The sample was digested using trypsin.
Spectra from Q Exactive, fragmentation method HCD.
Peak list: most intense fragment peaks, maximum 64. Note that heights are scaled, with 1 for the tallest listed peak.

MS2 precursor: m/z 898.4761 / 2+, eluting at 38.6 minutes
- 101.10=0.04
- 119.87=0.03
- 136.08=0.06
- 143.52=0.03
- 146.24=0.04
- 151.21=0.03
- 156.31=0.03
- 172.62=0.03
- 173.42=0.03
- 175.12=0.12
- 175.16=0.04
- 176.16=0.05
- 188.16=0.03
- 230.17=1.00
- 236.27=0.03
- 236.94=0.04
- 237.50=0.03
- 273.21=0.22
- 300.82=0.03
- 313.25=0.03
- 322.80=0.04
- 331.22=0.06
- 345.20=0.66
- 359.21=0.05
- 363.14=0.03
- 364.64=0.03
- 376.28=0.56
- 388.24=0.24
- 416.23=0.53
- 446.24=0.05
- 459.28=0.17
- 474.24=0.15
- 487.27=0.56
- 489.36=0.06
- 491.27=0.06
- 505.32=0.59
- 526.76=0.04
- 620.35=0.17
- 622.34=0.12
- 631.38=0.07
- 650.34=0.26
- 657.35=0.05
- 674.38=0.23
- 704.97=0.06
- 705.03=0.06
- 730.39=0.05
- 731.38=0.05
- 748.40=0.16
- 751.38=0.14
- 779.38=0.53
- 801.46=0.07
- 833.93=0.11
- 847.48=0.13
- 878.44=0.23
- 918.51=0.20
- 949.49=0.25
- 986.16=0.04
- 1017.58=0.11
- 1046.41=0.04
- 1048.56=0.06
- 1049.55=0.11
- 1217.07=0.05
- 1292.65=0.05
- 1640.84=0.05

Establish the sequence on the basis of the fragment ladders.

The neutral mass of the precursor (m/z 898.4761, 2+) is 1794.938 Da.

y series, read from the C-terminus, beginning at water plus a proton (19.018):
y1 376.28: +357.26 = K(+229.16)
y2 505.32: +129.04 = E
y3 620.35: +115.03 = D
y4 748.40: +128.05 = Q
y5 847.48: +99.08 = V
y6 918.51: +71.03 = A
y7 1017.58: +99.07 = V
The whole peptide (MH+) lies 778.36 above the last y ion, matching a gap of unknown composition

b series, reading in from the N-terminus, initial value a proton (1.007):
b1 345.20: +344.19 = D with the terminal +229.16
b2 416.23: +71.03 = A
b3 487.27: +71.04 = A
b4 650.34: +163.07 = Y
b5 779.38: +129.04 = E
b6 878.44: +99.06 = V
b7 949.49: +71.05 = A
b8 1048.56: +99.07 = V

Assigned peptide [+229.1629]-DAAYEVAVQDEK[+229.1629], theoretical mass 1794.941 Da.

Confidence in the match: near certain, 99%
Identified fragments: 376.28 y1 | 505.32 y2 | 620.35 y3 | 748.40 y4 | 847.48 y5 | 918.51 y6 | 1017.58 y7 | 345.20 b1 | 416.23 b2 | 487.27 b3 | 650.34 b4 | 779.38 b5 | 878.44 b6 | 949.49 b7 | 1048.56 b8 | 730.39 y4-H2O | 731.38 y4-NH3 | 388.24 a2 | 459.28 a3 | 622.34 a4 | 751.38 a5 | 136.08 immonium Y | 230.17 intact tag